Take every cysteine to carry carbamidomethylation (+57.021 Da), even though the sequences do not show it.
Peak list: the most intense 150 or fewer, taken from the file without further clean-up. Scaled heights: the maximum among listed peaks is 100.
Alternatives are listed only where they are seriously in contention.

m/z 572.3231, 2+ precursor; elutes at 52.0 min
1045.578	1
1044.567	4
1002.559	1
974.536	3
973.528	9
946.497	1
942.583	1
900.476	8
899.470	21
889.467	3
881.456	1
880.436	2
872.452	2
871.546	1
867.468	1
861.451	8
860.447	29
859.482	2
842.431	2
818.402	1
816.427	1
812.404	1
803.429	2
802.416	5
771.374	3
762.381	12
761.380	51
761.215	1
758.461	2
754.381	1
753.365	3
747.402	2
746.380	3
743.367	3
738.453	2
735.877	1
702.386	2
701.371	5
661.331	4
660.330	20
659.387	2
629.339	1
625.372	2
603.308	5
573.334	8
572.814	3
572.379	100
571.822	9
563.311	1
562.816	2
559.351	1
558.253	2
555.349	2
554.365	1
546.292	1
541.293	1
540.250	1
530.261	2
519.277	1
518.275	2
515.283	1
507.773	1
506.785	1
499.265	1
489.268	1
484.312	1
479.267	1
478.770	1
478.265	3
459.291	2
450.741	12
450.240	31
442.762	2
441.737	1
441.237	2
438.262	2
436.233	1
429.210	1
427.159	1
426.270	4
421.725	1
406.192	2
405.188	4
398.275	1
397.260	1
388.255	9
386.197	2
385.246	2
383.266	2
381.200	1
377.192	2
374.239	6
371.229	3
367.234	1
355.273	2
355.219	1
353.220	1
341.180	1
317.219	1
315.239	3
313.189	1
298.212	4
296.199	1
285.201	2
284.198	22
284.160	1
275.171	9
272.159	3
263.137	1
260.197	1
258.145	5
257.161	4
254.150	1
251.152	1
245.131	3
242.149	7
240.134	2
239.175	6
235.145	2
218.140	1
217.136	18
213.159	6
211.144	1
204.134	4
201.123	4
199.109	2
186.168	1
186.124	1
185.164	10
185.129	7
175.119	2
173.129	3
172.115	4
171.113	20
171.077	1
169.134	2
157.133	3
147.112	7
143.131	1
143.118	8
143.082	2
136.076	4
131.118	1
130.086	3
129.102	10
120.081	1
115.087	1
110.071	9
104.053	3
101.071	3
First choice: VAIVTGGGDGIGK
Assignment confidence: firm
Other contenders: none found
Modified residues: none; Chemical formula: C49H86N14O17; Error: +1.8 ppm; Share of listed intensity explained: 42%; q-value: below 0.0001
Marked peaks:
761.380	y9
860.447	y10
284.198	b3
171.113	b2
660.330	y8
762.381	y9 13C
129.102	y1-H2O
185.164	internal-IV-CO
973.528	y11
143.118	a2
861.451	y10 13C
147.112	y1
185.129	internal-AI
213.159	internal-IV
374.239	y4
603.308	y7
258.145	internal-VTG
661.331	y8 13C
172.115	b2 13C
204.134	y2
201.123	internal-VT
1044.567	y12
130.086	y1-NH3
371.229	internal-IVTG
478.265	y11-H2O++
157.133	internal-AI-CO
743.367	y9-H2O
173.129	internal-VT-CO
974.536	y11 13C
842.431	y10-H2O
383.266	b4
285.201	b3 13C
240.134	internal-VTG-H2O
385.246	internal-AIVT
546.292	y6
1045.578	y12 13C
421.725	y10-H2O++
186.124	y2-H2O
317.219	y3
478.770	y11-H2O++ 13C
186.168	internal-IV-CO 13C
484.312	b5
489.268	y5

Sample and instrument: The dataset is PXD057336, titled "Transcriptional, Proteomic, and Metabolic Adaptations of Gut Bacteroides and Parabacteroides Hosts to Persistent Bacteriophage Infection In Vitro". Protease used: trypsin. Tandem mass spectra were obtained on Orbitrap Exploris 480 by means of HCD fragmentation.